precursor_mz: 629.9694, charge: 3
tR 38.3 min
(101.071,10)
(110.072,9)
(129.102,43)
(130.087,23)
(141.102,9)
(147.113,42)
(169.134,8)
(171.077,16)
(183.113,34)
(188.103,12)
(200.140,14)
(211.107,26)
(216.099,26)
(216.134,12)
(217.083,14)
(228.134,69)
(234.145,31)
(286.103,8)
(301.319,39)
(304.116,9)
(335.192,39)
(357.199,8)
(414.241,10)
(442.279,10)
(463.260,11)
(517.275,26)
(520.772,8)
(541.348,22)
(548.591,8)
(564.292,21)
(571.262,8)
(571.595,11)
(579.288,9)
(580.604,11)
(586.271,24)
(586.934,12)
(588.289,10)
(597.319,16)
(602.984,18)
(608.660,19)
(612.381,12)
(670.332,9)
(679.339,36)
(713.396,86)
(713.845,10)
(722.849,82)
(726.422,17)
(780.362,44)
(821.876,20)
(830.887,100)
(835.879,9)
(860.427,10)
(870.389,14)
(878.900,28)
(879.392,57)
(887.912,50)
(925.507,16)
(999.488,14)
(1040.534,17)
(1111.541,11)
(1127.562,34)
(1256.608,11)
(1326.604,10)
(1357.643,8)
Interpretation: INTDSTESDTARYVTSK
Confidence: 99%
PTMs: none | Molecular formula: C77H126N22O33 | Calculated mass: 1886.8858 Da | Mass error: +0.3 ppm | Explained intensity: 65% | From protein: Cytosolic carboxypeptidase 1 (Agtpbp1, Q641K1) | Protein positions: 28-44 | Precursor neutral mass: 1886.886 Da | Residues the ladder does not order: T10-R12, Y13-V14
Fragment assignments:
129.102	y1-18
130.087	y1-17
147.113	y1
188.103	int(NT-28)
200.140	a2
211.107	b2-17
216.099	int(NT)
216.134	y2-18
217.083	int(TD)
228.134	b2
234.145	y2
286.103	int(TDS-18)
304.116	int(TDS)
335.192	y3
463.260	y8^2
520.772	y9^2
564.292	y10^2
597.319	y5
670.332	y12-18^2
679.339	y12^2
713.845	y13-18^2
722.849	y13^2
780.362	y14^2
821.876	y15-18^2
830.887	y15^2
878.900	y16-18^2
879.392	y16-17^2
887.912	y16^2
925.507	y8
1040.534	y9
1127.562	y10
1256.608	y11
1357.643	y12

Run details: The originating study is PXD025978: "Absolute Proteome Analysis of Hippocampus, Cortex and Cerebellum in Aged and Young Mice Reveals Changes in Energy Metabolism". The analysed material came from Mus musculus. Experimental condition: strain: C57BL/10J; extract: SDS lysate, MED FASP LysC and trypsin digest. Cleaved with trypsin. Instrument used: Q Exactive HF. Fragmentation used: HCD.